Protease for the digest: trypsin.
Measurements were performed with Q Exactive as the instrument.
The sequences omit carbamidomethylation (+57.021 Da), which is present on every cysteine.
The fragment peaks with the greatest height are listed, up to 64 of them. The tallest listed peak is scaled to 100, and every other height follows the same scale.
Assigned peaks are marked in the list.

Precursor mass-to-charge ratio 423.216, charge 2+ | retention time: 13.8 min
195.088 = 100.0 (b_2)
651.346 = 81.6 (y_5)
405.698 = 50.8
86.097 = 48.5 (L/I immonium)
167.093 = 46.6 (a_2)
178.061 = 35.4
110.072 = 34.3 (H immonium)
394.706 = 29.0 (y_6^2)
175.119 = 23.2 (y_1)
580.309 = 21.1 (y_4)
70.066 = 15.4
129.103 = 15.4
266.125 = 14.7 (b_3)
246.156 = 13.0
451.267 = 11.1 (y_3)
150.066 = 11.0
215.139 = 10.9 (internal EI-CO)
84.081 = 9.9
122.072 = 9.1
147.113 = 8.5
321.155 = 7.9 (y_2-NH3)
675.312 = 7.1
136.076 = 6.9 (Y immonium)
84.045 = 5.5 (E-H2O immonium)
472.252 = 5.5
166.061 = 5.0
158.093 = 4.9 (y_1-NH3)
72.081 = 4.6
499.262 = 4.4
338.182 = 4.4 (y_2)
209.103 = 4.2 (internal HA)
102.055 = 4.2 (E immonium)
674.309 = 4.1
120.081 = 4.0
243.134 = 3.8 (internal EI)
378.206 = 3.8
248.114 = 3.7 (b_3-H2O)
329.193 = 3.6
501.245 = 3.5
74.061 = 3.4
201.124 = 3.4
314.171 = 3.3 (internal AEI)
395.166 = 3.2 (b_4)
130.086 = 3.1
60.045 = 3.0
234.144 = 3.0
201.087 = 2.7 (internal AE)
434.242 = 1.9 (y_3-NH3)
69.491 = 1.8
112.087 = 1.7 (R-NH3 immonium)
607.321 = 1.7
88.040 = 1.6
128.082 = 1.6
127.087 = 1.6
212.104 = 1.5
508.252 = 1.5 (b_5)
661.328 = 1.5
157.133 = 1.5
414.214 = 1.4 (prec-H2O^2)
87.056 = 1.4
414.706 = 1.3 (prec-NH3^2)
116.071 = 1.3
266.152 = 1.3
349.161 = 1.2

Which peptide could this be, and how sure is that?
  GHAEIYR	confident, 99%

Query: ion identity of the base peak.
Peak m/z 195.088 -> b_2: the first 2 residues (GH), charge 1+.

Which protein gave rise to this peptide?
Nitrogen regulatory protein P-II (F7D13_02690, A0ABX6EL38, Methylocystis rosea), residues 41 to 47; number of other genes with the same peptide: 1.

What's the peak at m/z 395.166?
m/z 395.166 is identified as b_4, representing the first 4 residues (GHAE), charge 1+.

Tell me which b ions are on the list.
b2, b3, b4 and b5.